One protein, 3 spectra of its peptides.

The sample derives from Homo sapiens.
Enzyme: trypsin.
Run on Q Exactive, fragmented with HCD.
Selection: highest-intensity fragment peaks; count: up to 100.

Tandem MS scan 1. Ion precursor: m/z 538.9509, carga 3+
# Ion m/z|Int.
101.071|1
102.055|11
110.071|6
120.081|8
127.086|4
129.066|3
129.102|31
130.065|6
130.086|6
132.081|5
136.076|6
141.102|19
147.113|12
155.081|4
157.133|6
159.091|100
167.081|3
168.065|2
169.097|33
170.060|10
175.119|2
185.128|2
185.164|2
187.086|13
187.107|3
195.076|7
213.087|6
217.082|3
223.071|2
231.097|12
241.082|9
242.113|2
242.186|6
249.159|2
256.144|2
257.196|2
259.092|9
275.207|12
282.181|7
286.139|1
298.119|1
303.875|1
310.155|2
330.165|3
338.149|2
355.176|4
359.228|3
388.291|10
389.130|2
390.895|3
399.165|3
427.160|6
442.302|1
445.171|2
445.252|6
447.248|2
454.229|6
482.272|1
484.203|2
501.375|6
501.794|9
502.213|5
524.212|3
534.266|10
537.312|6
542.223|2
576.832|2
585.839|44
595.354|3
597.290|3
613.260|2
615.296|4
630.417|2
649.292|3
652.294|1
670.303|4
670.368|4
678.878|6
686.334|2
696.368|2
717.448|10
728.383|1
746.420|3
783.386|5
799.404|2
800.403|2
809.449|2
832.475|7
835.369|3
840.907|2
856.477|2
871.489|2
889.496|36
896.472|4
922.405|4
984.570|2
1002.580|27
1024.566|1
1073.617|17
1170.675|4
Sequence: EEWPALGDSEILKK
Assignment confidence: confident, 99%
Identified fragments: 102.055 -> a1; 129.102 -> y1-H2O; 130.086 -> y1-NH3; 141.102 -> int PA-CO; 147.113 -> y1; 157.133 -> int AL-CO; 159.091 -> Imm-W; 169.097 -> int PA; 185.128 -> int AL; 217.082 -> int SE; 231.097 -> a2; 241.082 -> b2-H2O; 242.186 -> int LK; 257.196 -> y2-H2O; 259.092 -> b2; 275.207 -> y2; 282.181 -> int PAL; 286.139 -> int LGD; 330.165 -> int SEI; 355.176 -> int WPA; 359.228 -> y6 2+; 388.291 -> y3; 389.130 -> int GDSE; 390.895 -> y11 3+; 427.160 -> b3-H2O; 445.171 -> b3; 445.252 -> y8 2+; 454.229 -> int PALGD; 501.375 -> y4; 501.794 -> y9 2+; 524.212 -> b4-H2O; 537.312 -> y10 2+; 542.223 -> b4; 576.832 -> y11-H2O 2+; 585.839 -> y11 2+; 613.260 -> b5; 630.417 -> y5; 670.368 -> y12-NH3 2+; 678.878 -> y12 2+; 717.448 -> y6; 832.475 -> y7; 871.489 -> y8-H2O; 889.496 -> y8; 984.570 -> y9-H2O; 1002.580 -> y9; 1073.617 -> y10; 1170.675 -> y11

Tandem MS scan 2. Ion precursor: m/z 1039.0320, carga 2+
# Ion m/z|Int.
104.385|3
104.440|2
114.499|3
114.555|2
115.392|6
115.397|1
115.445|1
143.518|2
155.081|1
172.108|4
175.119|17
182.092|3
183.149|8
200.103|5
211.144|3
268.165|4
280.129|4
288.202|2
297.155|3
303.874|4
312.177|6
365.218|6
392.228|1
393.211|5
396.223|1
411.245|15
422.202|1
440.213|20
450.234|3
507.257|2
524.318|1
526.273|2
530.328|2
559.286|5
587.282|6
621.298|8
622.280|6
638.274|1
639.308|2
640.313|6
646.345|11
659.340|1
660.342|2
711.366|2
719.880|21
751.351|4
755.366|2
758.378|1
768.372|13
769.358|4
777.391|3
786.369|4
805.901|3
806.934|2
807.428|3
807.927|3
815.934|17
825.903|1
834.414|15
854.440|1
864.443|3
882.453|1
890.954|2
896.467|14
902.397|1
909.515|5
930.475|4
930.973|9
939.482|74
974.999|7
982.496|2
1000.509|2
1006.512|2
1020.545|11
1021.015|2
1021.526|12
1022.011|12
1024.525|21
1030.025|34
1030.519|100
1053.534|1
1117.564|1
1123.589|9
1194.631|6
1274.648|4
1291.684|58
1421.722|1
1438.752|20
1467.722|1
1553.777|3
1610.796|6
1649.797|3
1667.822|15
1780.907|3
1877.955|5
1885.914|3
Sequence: QAPIGGDFPAVQKQNDVHR
Assignment confidence: confident, 99%
Identified fragments: 172.108 -> a2; 175.119 -> y1; 182.092 -> b2-H2O; 183.149 -> int PI-CO; 200.103 -> b2; 211.144 -> int PI; 268.165 -> int PIG; 280.129 -> b3-NH3; 297.155 -> b3; 312.177 -> y2; 392.228 -> b4-H2O; 393.211 -> b4-NH3; 396.223 -> int PAVQ; 411.245 -> y3; 440.213 -> int PIGGD; 450.234 -> b5-NH3; 507.257 -> b6-NH3; 524.318 -> int PAVQK; 526.273 -> y4; 587.282 -> int PIGGDF; 621.298 -> b7-H2O; 622.280 -> b7-NH3; 639.308 -> b7; 640.313 -> y5; 646.345 -> y11 2+; 711.366 -> y12-NH3 2+; 719.880 -> y12 2+; 751.351 -> y6-NH3; 758.378 -> a8; 768.372 -> y6; 777.391 -> y13 2+; 786.369 -> b8; 805.901 -> y14 2+; 825.903 -> y15-NH3 2+; 834.414 -> y15 2+; 890.954 -> y16 2+; 896.467 -> y7; 930.475 -> y17-H2O 2+; 930.973 -> y17-NH3 2+; 939.482 -> y17 2+; 974.999 -> y18 2+; 1006.512 -> y8-H2O; 1024.525 -> y8; 1030.025 -> precursor-H2O 2+; 1030.519 -> precursor-NH3 2+; 1053.534 -> b11; 1123.589 -> y9; 1194.631 -> y10; 1274.648 -> y11-NH3; 1291.684 -> y11; 1421.722 -> y12-NH3; 1438.752 -> y12; 1553.777 -> y13; 1610.796 -> y14; 1649.797 -> b16-NH3; 1667.822 -> y15; 1780.907 -> y16; 1877.955 -> y17; 1885.914 -> b18-NH3

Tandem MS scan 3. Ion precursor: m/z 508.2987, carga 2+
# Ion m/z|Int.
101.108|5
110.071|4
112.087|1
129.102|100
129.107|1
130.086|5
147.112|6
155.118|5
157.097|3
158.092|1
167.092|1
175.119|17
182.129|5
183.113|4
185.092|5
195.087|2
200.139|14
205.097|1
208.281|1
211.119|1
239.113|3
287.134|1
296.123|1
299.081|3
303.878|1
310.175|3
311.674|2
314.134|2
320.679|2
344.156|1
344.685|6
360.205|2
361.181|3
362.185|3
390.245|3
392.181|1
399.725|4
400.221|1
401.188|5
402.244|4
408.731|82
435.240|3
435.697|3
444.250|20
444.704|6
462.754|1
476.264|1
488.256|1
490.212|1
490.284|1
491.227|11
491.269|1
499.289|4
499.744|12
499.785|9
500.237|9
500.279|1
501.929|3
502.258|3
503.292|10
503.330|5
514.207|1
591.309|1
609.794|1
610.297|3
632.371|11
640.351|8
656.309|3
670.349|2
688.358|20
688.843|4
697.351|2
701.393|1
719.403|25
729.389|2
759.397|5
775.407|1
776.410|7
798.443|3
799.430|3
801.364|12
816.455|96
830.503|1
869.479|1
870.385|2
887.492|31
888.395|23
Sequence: KAPSEISRK
Assignment confidence: confident, 99%
Identified fragments: 101.108 -> a1; 112.087 -> Imm-R-NH3; 129.102 -> y1-H2O; 130.086 -> y1-NH3; 147.112 -> y1; 157.097 -> int PS-CO; 182.129 -> b2-H2O; 183.113 -> b2-NH3; 185.092 -> int PS; 200.139 -> b2; 296.123 -> int PSE-H2O; 314.134 -> int PSE; 360.205 -> y6 2+; 390.245 -> y3; 399.725 -> y7-H2O 2+; 400.221 -> y7-NH3 2+; 408.731 -> y7 2+; 435.240 -> b8 2+; 444.250 -> y8 2+; 499.289 -> precursor-H2O 2+; 499.785 -> precursor-NH3 2+; 503.330 -> y4; 632.371 -> y5; 670.349 -> int PSEISR; 701.393 -> y6-H2O; 719.403 -> y6; 798.443 -> y7-H2O; 799.430 -> y7-NH3; 816.455 -> y7; 869.479 -> b8; 887.492 -> y8

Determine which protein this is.
Dystrophin (DMD, P11532).